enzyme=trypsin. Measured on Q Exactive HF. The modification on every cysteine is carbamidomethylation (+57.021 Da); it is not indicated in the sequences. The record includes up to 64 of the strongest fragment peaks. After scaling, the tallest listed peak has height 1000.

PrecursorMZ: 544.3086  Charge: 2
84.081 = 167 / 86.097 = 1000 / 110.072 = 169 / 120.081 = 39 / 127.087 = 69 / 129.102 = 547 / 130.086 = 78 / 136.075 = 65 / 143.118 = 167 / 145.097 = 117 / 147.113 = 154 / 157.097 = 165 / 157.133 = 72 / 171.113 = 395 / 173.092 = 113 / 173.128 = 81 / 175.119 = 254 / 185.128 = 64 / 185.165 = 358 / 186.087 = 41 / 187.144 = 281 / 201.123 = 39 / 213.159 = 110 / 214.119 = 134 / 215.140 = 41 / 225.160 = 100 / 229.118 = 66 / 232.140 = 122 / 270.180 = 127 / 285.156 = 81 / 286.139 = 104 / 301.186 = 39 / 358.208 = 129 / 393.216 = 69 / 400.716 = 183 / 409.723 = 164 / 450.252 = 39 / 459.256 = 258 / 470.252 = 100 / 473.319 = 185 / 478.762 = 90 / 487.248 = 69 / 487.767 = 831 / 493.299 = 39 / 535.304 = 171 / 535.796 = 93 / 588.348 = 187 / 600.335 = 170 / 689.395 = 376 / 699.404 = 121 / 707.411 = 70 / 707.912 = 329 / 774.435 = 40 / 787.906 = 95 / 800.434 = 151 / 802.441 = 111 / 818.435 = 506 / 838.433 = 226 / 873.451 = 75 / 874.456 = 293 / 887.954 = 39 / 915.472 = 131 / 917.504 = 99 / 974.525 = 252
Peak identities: 175.119 = y1 +R, 232.140 = y2 +G, 473.319 = y4 +KI, 588.348 = y5 +D, 689.395 = y6 +T, 818.435 = y7 +E, 409.723 = y7^2, 917.504 = y8 +V, 459.256 = y8^2, 974.525 = y9 +G, 487.767 = y9^2, 171.113 = b2 +IG, 270.180 = b3 +V, 400.716 = y7-18^2, 450.252 = y8-18^2, 478.762 = y9-18^2, 143.118 = a2, 535.304 = precursor-18^2, 535.796 = precursor-17^2, 129.102 = internal GV-28, 157.097 = internal GV, 201.123 = internal VE-28, 229.118 = internal VE, 286.139 = internal GVE, 84.081 = immonium K-17, 86.097 = immonium L/I
Best hit: IGVETDKIGR
Match confidence: 0.70
Could also be: IGVETDKLGR (0.25)
I/L variants: identical fragment masses.
Measured neutral mass: 1086.603 Da